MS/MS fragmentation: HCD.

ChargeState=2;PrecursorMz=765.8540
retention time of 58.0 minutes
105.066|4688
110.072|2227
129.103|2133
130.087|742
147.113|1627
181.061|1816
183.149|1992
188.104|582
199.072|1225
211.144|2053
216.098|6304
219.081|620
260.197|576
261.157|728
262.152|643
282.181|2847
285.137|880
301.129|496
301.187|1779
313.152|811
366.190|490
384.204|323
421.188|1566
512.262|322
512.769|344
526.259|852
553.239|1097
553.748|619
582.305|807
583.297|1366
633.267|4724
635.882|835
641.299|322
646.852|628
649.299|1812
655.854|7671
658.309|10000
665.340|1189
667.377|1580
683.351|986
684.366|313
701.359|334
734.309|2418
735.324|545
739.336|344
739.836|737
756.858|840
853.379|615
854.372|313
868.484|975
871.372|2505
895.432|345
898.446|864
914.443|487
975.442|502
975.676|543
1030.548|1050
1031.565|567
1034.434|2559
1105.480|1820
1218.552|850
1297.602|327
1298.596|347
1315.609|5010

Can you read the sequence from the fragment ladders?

Precursor m/z = 765.8540, charge = 2+, neutral mass = 1529.693 Da.

y series (read from the C-terminus; start 19.018, water plus a proton):
y1 147.113: +128.095 = K
y2 261.157: +114.044 = N
y3 421.188: +160.031 = C(+57.02)
y5 633.267: +212.079 = a gap (could be D + P, in either order)
y6 734.309: +101.042 = T
y7 871.372: +137.063 = H
y8 1034.434: +163.062 = Y
y9 1105.480: +71.046 = A
y10 1218.552: +113.072 = L/I
y11 1315.609: +97.057 = P
Intact peptide (MH+) less the final y ion: 215.09 = a gap (could be N + T, or Q + S, in either order)

b-ion series, N-terminus onward, starting at 1.007 (a proton):
b2 216.098: +215.091 = a gap (could be N + T, or Q + S, in either order)
b3 313.152: +97.054 = P
b(n) 898.446: +585.294 = a stretch of undetermined residues

Combined: [215.091]PLAYHT[212.079]C[Carbamidomethyl]NK. These steps give only the mass of each gap. Leu and Ile weigh the same, so both are written L.

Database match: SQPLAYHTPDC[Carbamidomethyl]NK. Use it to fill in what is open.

SQ accounts for the 215.091 gap (calc. 215.091).
PD accounts for the 212.079 gap (calc. 212.080).
Its calculated mass is 1529.693 Da, and the precursor gives 1529.693.

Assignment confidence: 99%
Matched peaks:
H immonium 110.072
y1-H2O 129.103
y1-NH3 130.087
y1 147.113
int. PL-CO 183.149
a2 188.104
b2-NH3 199.072
int. PL 211.144
b2 216.098
y2 261.157
int. PLA 282.181
int. YH 301.129
b3 313.152
y3 421.188
y9^2 553.239
int. PLAYH 582.305
y5 633.267
y11-H2O^2 649.299
y11^2 658.309
int. PLAYHT 683.351
y6 734.309
parent-H2O^2 756.858
y7 871.372
b8 898.446
y8 1034.434
y9 1105.480
y10 1218.552
y11-H2O 1297.602
y11-NH3 1298.596
y11 1315.609